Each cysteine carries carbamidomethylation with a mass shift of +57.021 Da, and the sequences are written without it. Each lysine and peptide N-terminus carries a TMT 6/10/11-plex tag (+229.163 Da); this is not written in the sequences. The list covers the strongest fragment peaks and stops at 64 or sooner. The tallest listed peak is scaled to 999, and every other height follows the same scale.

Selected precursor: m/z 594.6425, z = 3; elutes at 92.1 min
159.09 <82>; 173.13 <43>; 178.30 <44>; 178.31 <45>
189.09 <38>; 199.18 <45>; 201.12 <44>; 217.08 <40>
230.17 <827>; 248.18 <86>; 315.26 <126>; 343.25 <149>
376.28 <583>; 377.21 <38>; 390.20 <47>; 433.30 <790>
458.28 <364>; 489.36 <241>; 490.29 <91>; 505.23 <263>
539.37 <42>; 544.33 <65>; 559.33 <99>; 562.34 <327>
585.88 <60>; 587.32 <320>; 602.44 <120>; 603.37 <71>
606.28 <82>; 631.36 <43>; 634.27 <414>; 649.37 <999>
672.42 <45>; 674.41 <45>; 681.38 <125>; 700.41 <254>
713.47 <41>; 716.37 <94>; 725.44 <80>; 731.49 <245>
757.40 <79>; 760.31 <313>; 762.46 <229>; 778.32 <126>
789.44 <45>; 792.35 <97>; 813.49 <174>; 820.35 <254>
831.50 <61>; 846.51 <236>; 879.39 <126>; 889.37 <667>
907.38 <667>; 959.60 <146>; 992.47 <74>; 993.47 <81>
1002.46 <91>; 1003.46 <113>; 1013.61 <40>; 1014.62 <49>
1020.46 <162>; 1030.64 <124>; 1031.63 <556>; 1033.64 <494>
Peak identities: 376.28 [y1 +K], 433.30 [y2 +G], 562.34 [y3 +E], 649.37 [y4 +S], 762.46 [y5 +I], 390.20 [b1 +C], 505.23 [b2 +D], 634.27 [b3 +E], 820.35 [b4 +W], 907.38 [b5 +S], 1020.46 [b6 +I], 544.33 [y3-H2O], 631.36 [y4-H2O], 889.37 [b5-H2O], 1002.46 [b6-H2O], 606.28 [a3], 792.35 [a4], 879.39 [a5], 992.47 [a6], 173.13 [internal-SI-CO], 189.09 [internal-SE-CO], 201.12 [internal-SI], 217.08 [internal-SE], 159.09 [imm W], 230.17 [whole tag], 993.47 [a6 M+1], 1003.46 [b6-H2O M+1]
Match: CDEWSIISEGK, 99%
Elemental formula: C72[13C]8H126N16[15N]2O25S | Calculated monoisotopic mass: 1780.9071 Da | Error: -0.8 ppm | Explained intensity: 58%

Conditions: The specimen is from Mus musculus. Experimental condition: material: jejunal tissue. Proteolysis: trypsin. MS2 spectra: HCD, acquired on Orbitrap Fusion Lumos.